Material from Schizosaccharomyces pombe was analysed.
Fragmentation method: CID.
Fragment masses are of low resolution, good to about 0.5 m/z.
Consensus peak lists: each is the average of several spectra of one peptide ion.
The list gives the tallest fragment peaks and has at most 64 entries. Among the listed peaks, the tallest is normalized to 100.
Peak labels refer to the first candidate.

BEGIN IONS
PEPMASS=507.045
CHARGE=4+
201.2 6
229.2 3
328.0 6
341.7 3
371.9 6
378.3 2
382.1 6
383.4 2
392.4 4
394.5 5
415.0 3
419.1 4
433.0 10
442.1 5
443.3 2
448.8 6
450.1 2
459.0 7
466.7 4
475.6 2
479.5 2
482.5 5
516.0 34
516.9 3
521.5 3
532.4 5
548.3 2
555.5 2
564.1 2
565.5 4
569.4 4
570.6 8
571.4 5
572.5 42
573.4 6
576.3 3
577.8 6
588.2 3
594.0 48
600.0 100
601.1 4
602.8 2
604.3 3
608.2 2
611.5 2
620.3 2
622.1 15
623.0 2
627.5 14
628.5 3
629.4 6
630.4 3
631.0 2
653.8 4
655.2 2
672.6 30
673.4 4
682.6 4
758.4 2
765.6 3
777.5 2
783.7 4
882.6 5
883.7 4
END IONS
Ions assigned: 516.0 -> y9++; 572.5 -> y10++; 622.1 -> y11++; 672.6 -> y12++; 600.0 -> y16+++; 882.6 -> b8; 433.0 -> b8-H2O++; 594.0 -> b16+++ or y16-H2O+++; 883.7 -> b8 isotope
Assignment: DIARILTVINESNRLAAR
Conf.: confident
Elemental formula: C86H153N29O27
Monoisotopic mass: 2024.1491 Da
Share of listed intensity explained: 58%
Bond coverage: 5 of 17
Protein match: Large ribosomal subunit protein uL29 (rpl35, O74904)
Protein positions: 52-69
Organism: Schizosaccharomyces pombe
Order not shown by the fragments: D1-I2, A3-L6, N10-R18